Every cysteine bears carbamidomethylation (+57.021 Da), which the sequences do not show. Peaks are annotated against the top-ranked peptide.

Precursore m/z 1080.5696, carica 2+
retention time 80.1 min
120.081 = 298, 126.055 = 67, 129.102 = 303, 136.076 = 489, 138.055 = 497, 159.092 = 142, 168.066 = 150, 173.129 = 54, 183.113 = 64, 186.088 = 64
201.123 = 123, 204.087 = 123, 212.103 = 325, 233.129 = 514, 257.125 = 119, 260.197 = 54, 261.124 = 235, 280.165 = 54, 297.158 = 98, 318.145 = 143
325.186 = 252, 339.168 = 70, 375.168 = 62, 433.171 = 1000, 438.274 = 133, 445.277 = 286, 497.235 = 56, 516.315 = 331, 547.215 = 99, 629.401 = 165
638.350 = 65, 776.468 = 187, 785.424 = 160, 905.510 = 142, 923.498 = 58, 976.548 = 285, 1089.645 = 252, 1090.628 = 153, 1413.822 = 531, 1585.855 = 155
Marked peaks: 260.197 y_2 +LK | 445.277 y_4 +GQ | 516.315 y_5 +A | 629.401 y_6 +I | 776.468 y_7 +F | 905.510 y_8 +E | 976.548 y_9 +A | 1089.645 y_10 +L | 1413.822 y_13 +PNI | 1585.855 y_15 +GD | 923.498 y_17++ +PY | 201.123 b_2 +IS | 129.102 y_1-H2O | 183.113 b_2-H2O | 297.158 b_3-H2O | 173.129 a_2 | 186.088 int. GQ | 212.103 int. NP | 233.129 int. PY-CO | 257.125 int. AGQ | 261.124 int. PY | 318.145 int. PYG | 325.186 int. PNI | 375.168 int. NPY | 433.171 int. PYGD | 438.274 int. PNIL | 638.350 int. PNILAE | 120.081 imm F | 136.076 imm Y
Peptide candidates:
  ISNPYGDPNILAEFIAGQLK (prob. 0.99)
Molecular formula: C99H154N24O30 | Calculated mass: 2159.1263 Da | Intensity explained: 81% | Backbone bonds with an ion: 12 of 19 | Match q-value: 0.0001 | Observed mass: 2159.125 Da | Order not shown by the fragments: I1-S2, P4-Y5, G6-D7, P8-I10, G17-Q18, L19-K20

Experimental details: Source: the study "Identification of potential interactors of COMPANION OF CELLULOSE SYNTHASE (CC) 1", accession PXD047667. The sample derives from Arabidopsis thaliana. Experimental condition: material: seedlings; time: 10 days growth; medium: liquid half-strength Murashige and Skoog with 1% sucrose; extract: microsomal fraction, anti-GFP immunoprecipitation. Protease for the digest: trypsin. These are HCD spectra acquired on Q Exactive HF.